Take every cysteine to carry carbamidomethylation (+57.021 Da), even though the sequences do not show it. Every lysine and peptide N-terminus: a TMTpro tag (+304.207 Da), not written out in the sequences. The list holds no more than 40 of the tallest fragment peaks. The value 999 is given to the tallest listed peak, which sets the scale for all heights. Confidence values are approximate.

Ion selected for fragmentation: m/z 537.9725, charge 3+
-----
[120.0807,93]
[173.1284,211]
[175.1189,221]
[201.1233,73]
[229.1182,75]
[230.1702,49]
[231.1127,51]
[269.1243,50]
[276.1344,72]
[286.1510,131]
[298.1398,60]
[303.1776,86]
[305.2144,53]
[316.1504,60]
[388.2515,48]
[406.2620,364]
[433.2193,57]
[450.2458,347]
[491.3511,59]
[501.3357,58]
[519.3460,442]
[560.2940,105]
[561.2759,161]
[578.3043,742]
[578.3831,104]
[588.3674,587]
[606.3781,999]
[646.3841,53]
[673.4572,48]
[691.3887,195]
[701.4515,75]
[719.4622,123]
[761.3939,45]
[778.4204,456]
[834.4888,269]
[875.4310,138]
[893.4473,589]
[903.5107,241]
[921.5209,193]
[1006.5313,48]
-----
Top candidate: TLSIDSIQFQR (prob. 99%)
Elemental formula: C65[13C]7H119N17[15N]2O22; Calculated monoisotopic mass: 1610.8953 Da; Bonds covered: 10 of 10; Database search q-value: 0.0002; Protein match: Carnitine O-palmitoyltransferase 2, mitochondrial (Cpt2, P18886); Organism: Rattus norvegicus; Order not shown by the fragments: none
Assignments:
Imm-F 120.0807
internal LS-CO 173.1284
y1 175.1189
internal LS 201.1233
internal ID 229.1182
internal QF 276.1344
y2-NH3 286.1510
internal SID-H2O 298.1398
y2 303.1776
cleaved tag 305.2144
internal SID 316.1504
b1 406.2620
y3-NH3 433.2193
y3 450.2458
a2 491.3511
b2-H2O 501.3357
b2 519.3460
y4-H2O 560.2940
y4-NH3 561.2759
y4 578.3043
a3 578.3831
b3-H2O 588.3674
b3 606.3781
y5 691.3887
b4-H2O 701.4515
b4 719.4622
y6-NH3 761.3939
y6 778.4204
b5 834.4888
y7-H2O 875.4310
y7 893.4473
b6-H2O 903.5107
b6 921.5209
y8 1006.5313

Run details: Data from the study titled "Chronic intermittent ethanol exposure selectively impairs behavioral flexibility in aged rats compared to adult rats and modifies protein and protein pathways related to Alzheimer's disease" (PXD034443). Material from Rattus norvegicus was analysed. Sample details: material: hippocampus; time: aged (70 weeks old at start); tmt mix: ethanol gavage and water gavage rats; fraction: 7. Protease for the digest: trypsin. The mass spectrometer used for acquisition was Q Exactive HF.